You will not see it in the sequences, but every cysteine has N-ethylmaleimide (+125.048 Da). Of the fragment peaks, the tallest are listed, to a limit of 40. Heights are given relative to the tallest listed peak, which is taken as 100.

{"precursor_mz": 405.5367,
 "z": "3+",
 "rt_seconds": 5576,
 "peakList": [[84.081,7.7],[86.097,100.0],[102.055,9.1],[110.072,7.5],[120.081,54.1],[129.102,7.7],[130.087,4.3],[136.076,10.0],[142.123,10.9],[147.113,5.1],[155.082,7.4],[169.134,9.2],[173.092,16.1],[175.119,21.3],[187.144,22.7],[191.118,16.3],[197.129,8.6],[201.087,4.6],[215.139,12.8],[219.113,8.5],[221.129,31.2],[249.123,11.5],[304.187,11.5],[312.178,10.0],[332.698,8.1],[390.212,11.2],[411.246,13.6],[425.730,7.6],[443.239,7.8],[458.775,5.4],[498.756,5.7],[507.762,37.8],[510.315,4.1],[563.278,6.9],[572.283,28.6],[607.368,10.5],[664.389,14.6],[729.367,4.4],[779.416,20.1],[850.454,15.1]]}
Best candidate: AEERPFFYR (prob. 0.99)
Mods: none
Formula: C57H79N15O15
Calculated monoisotopic mass: 1213.5880 Da
Order not fixed by the main ion series: P5-Y8
Peak annotations: immonium F (120.081), y7++ (507.762), y8++ (572.283), y1 (175.119), a2 (173.092), immonium Y (136.076), immonium E (102.055), y6++ (443.239), y8-H2O++ (563.278), y7-H2O++ (498.756), b2 (201.087), y5 (729.367)

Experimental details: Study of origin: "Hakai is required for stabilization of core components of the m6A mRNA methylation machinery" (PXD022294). Biological source: Drosophila melanogaster. Experimental condition: strain: S2R+; material: cells; genotype: control knockdown (lacZ dsRNA). Proteins were proteolysed with trypsin. The instrument was Q Exactive Plus, and the fragmentation method was HCD.